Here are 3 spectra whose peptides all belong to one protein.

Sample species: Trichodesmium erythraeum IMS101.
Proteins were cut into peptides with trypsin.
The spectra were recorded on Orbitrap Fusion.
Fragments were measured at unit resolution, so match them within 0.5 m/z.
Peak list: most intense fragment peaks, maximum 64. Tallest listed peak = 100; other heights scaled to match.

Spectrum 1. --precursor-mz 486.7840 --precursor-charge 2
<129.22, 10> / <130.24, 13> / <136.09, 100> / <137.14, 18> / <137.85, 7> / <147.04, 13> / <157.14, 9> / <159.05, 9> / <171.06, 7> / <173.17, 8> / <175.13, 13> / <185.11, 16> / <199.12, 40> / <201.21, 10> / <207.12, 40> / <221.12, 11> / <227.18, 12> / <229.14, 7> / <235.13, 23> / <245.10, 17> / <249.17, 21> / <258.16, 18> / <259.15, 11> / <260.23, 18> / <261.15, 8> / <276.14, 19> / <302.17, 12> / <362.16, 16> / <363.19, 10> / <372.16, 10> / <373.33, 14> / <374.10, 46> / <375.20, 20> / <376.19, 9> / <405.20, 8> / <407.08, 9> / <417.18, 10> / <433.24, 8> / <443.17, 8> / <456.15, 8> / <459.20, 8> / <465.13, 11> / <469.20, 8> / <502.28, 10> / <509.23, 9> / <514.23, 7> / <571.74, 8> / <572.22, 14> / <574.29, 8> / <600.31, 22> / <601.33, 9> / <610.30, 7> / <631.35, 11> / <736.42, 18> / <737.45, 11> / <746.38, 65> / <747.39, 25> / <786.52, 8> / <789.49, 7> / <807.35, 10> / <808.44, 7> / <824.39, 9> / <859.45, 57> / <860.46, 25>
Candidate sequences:
- ILDEELIK (secure, 99%)
Annotation: 147.04 -> y1 | 260.23 -> y2 | 373.33 -> y3 | 502.28 -> y4 | 631.35 -> y5 | 746.38 -> y6 | 374.10 -> y6(2+) | 859.45 -> y7 | 227.18 -> b2 | 600.31 -> b5 | 199.12 -> a2 | 601.33 -> b5 M+1 | 747.39 -> y6 M+1 | 860.46 -> y7 M+1

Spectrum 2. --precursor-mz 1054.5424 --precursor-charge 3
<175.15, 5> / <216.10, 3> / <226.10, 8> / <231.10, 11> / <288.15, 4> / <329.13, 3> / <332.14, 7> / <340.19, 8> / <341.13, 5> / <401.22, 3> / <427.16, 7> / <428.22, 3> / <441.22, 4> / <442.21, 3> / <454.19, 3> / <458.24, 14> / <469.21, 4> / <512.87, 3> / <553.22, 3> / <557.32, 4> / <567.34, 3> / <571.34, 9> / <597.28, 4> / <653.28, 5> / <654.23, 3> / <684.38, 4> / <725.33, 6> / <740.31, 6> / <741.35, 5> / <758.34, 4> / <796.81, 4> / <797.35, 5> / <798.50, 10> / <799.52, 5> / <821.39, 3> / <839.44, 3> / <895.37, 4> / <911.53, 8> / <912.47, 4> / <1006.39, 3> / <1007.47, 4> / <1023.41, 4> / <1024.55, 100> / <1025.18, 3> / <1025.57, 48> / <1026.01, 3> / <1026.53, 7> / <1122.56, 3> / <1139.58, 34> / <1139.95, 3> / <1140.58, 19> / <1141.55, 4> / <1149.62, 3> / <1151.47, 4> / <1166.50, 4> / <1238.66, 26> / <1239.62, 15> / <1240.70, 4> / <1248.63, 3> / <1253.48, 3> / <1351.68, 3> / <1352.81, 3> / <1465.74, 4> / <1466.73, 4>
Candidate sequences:
- TETPQNSPNQEQQLTNLVDPENLIGLLR (secure, 99%)
Annotation: 175.15 -> y1 | 288.15 -> y2 | 401.22 -> y3 | 458.24 -> y4 | 571.34 -> y5 | 684.38 -> y6 | 798.50 -> y7 | 1024.55 -> y9 | 512.87 -> y9(2+) | 1139.58 -> y10 | 1238.66 -> y11 | 1351.68 -> y12 | 1465.74 -> y13 | 231.10 -> b2 | 332.14 -> b3 | 557.32 -> b5 | 758.34 -> b7 | 441.22 -> y4-17 | 1122.56 -> y10-17 | 653.28 -> b6-18 | 740.31 -> b7-18 | 799.52 -> y7 M+1

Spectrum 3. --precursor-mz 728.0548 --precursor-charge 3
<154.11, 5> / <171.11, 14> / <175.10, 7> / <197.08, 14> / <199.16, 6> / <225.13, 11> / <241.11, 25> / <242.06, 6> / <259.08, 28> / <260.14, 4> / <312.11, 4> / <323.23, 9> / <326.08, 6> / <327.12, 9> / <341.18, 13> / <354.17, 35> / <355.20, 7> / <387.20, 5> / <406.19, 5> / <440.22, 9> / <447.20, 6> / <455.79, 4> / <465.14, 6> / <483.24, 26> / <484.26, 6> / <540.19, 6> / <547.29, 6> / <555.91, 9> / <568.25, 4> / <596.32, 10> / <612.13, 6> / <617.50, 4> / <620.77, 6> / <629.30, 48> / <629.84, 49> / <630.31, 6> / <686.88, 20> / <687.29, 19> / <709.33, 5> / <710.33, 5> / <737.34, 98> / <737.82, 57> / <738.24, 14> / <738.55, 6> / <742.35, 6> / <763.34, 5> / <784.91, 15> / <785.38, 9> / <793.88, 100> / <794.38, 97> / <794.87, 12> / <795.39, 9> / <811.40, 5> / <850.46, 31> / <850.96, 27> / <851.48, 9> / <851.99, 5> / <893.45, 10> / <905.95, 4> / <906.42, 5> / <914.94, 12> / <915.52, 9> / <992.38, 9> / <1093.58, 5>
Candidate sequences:
- [-17.0265]-QLEELLTDFTVVSQRPAPR (secure, 99%)
Annotation: 175.10 -> y1 | 440.22 -> y4 | 811.40 -> y7 | 455.79 -> y8(2+) | 555.91 -> y10(2+) | 629.84 -> y11(2+) | 687.29 -> y12(2+) | 737.34 -> y13(2+) | 850.46 -> y15(2+) | 914.94 -> y16(2+) | 225.13 -> b2 | 354.17 -> b3 | 483.24 -> b4 | 709.33 -> b6 | 893.45 -> y8-17 | 1093.58 -> y10-17 | 465.14 -> b4-18 | 197.08 -> a2 | 596.32 -> b5 or y5 | 784.91 -> b14-18(2+) or y14-18(2+) | 793.88 -> b14(2+) or y14(2+) | 355.20 -> b3 M+1 | 484.26 -> b4 M+1

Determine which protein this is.
RuBisCO accumulation factor 1 (raf1, Q10XM9).

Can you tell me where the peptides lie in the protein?
TETPQNSPNQEQQLTNLVDPENLIGLLR (2-29), QLEELLTDFTVVSQRPAPR (200-218), ILDEELIK (358-365).

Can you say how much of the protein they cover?
55 of the 372 residues, or 15%.